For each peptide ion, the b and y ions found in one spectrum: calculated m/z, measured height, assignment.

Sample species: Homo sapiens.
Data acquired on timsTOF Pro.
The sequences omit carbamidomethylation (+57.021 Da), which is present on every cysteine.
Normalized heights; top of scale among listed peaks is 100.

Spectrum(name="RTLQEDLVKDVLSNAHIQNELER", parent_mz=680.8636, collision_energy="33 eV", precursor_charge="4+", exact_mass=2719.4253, mz=[371.240, 417.246, 499.299, 599.825, 612.310, 655.826, 660.331, 705.901, 712.368, 743.368, 761.902, 788.390, 819.416, 856.452, 883.463, 901.474, 910.487, 955.521], abundance=[91, 66, 29, 64, 71, 74, 71, 36, 50, 92, 30, 100, 89, 96, 55, 61, 63, 84], ann=["b3", "y3", "b4", "b10++", "y10++", "y11++", "y5", "b12++", "y12++", "b6", "y13++", "y6", "y14++", "b7", "y15++", "y7", "b16++", "b8"])

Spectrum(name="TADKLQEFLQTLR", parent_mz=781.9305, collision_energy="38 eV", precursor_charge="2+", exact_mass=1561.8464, mz=[288.119, 288.203, 389.251, 416.214, 517.309, 529.298, 630.393, 657.357, 777.462, 786.399, 906.504, 933.468, 1034.563, 1147.647], abundance=[82, 31, 62, 67, 53, 78, 48, 100, 65, 61, 69, 38, 64, 35], ann=["b3", "y2", "y3", "b4", "y4", "b5", "y5", "b6", "y6", "b7", "y7", "b8", "y8", "y9"])

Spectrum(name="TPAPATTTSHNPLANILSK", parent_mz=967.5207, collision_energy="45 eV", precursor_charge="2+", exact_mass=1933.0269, mz=[270.145, 347.229, 367.198, 438.235, 460.313, 539.282, 574.356, 640.330, 645.393, 741.378, 855.530, 965.469, 1079.512, 1193.664, 1395.759], abundance=[72, 55, 64, 78, 100, 56, 27, 44, 22, 15, 37, 12, 52, 24, 11], ann=["b3", "y3", "b4", "b5", "y4", "b6", "y5", "b7", "y6", "b8", "y8", "b10", "b11", "y11", "y13"])

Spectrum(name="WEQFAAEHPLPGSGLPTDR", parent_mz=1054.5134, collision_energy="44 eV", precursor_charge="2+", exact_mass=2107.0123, mz=[488.246, 733.330, 802.405, 862.373, 899.458, 999.432, 1012.542, 1109.595, 1209.569, 1246.654, 1375.696], abundance=[26, 13, 90, 12, 12, 15, 24, 13, 12, 33, 100], ann=["y4", "b6", "y8", "b7", "y9", "b8", "y10", "y11", "b10", "y12", "y13"])

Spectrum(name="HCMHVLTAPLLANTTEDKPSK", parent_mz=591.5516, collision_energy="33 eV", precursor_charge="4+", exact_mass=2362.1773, mz=[234.145, 283.602, 298.097, 331.198, 333.136, 352.185, 389.678, 402.709, 429.137, 440.202, 453.232, 459.293, 475.720, 524.247, 566.196, 574.320, 580.789, 637.331, 665.265, 703.362, 778.349, 804.410, 879.396, 905.457, 950.434, 1019.500, 1090.537], abundance=[16, 42, 10, 37, 34, 13, 33, 9, 28, 52, 27, 14, 100, 26, 69, 19, 78, 29, 36, 25, 11, 18, 11, 14, 18, 16, 17], ann=["y2", "b4++", "b2", "y3", "b5++", "y6++", "b6++", "y7++", "b3", "b7++", "y8++", "y4", "b8++", "b9++", "b4", "y5", "b10++", "b11++", "b5", "y6", "b6", "y7", "b7", "y8", "b8", "y9", "y10"])

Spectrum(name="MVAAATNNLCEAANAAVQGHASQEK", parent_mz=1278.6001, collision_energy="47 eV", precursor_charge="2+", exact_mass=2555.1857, mz=[231.116, 545.275, 773.361, 884.422, 886.445, 983.490, 1125.565], abundance=[13, 100, 30, 54, 33, 73, 53], ann=["b2", "b6", "b8", "y8", "b9", "y9", "y11"])

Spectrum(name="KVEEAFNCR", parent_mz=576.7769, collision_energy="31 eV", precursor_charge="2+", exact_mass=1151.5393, mz=[449.193, 557.293, 596.261, 667.298, 704.361, 796.341, 925.383, 1024.452], abundance=[95, 74, 19, 100, 61, 75, 96, 46], ann=["y3", "b5", "y4", "y5", "b6", "y6", "y7", "y8"])

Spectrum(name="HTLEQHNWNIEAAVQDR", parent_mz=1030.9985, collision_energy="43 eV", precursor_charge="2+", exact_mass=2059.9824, mz=[418.204, 481.241, 609.299, 659.347, 746.358, 788.390, 860.401, 1015.517, 1046.480, 1201.596, 1315.639], abundance=[47, 100, 72, 50, 22, 78, 53, 17, 22, 72, 64], ann=["y3", "b4", "b5", "y6", "b6", "y7", "b7", "y9", "b8", "y10", "y11"])

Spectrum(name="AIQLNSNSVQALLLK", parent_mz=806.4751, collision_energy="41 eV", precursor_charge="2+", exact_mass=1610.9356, mz=[260.197, 313.187, 373.281, 426.271, 486.365, 540.314, 557.402, 627.346, 685.461, 741.389, 784.529, 828.421, 871.561, 927.489, 985.604, 1072.636, 1186.679, 1239.669, 1299.763], abundance=[37, 100, 19, 18, 40, 17, 43, 26, 27, 16, 49, 18, 16, 20, 31, 30, 16, 11, 16], ann=["y2", "b3", "y3", "b4", "y4", "b5", "y5", "b6", "y6", "b7", "y7", "b8", "y8", "b9", "y9", "y10", "y11", "b12", "y12"])

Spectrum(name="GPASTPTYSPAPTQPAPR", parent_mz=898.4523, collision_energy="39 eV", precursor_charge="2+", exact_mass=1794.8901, mz=[272.172, 313.151, 343.209, 414.198, 440.262, 612.299, 766.421, 775.362, 837.458, 862.394, 934.510, 1021.543, 1030.484, 1285.654, 1356.643, 1382.706, 1453.696, 1570.786], abundance=[98, 45, 20, 38, 61, 30, 64, 52, 9, 27, 100, 31, 24, 20, 18, 50, 22, 9], ann=["y2", "b4", "y3", "b5", "y4", "b7", "y7", "b8", "y8", "b9", "y9", "y10", "b11", "y12", "b14", "y13", "b15", "y15"])